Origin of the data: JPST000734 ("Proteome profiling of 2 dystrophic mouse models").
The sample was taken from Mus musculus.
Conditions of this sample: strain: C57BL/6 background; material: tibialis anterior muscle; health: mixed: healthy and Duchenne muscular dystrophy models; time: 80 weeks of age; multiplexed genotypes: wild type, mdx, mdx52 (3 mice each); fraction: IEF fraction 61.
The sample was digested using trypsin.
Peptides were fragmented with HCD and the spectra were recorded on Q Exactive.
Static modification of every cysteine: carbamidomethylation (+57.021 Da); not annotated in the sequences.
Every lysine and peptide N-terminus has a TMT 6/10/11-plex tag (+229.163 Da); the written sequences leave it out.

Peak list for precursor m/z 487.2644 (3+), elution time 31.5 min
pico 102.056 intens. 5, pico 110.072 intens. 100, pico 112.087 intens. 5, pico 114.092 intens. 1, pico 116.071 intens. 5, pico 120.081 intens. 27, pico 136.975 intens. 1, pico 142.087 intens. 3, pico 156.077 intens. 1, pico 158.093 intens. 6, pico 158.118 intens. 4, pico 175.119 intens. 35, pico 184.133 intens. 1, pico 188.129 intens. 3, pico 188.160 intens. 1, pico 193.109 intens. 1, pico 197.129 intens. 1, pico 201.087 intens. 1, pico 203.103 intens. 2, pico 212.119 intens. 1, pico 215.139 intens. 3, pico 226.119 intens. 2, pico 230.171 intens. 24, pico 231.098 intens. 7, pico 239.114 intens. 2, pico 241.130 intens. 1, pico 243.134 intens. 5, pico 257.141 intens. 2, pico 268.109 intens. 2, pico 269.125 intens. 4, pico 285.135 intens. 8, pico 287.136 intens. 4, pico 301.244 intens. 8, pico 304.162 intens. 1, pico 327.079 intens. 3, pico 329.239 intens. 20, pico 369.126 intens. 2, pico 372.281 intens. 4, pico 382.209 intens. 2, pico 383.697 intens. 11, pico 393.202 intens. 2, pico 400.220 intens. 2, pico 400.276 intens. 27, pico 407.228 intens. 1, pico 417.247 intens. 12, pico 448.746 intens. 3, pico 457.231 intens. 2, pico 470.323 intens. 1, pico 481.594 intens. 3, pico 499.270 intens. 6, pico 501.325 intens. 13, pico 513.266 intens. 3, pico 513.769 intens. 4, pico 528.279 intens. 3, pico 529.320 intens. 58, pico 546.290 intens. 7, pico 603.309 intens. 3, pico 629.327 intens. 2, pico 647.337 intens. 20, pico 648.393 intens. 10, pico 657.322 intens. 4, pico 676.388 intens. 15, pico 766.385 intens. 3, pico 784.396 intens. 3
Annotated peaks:
imm E: 102.056
imm H: 110.072
imm R-NH3: 112.087
imm F: 120.081
y1-NH3: 158.093
y1: 175.119
internal AE: 201.087
internal TE-CO: 203.103
internal EL-CO: 215.139
tag ion: 230.171
internal TE: 231.098
internal HT: 239.114
internal EL: 243.134
internal FH-CO: 257.141
internal FH: 285.135
y2-NH3: 287.136
a1: 301.244
y2: 304.162
b1: 329.239
a2: 372.281
y6-H2O²⁺: 383.697
y3-NH3: 400.220
b2: 400.276
b5²⁺: 407.228
y3: 417.247
b6-H2O²⁺: 448.746
y7-H2O²⁺: 457.231
a3: 501.325
b7-H2O²⁺: 513.266
y4-H2O: 528.279
b3: 529.320
y4: 546.290
y5-H2O: 629.327
y5: 647.337
a4: 648.393
b4: 676.388
y6-H2O: 766.385
y6: 784.396
Top candidate: VAEFHTELER
Chance of being right: 0.99
Monoisotopic mass: 1458.7670 Da; Explained intensity: 88%; Cleavages seen: 9 of 9; Protein: 26S proteasome non-ATPase regulatory subunit 8 (Psmd8, Q9CX56); Position in protein: 208-217; Organism: Mus musculus; Neutral mass: 1458.771 Da; Residues whose order the peaks leave open: none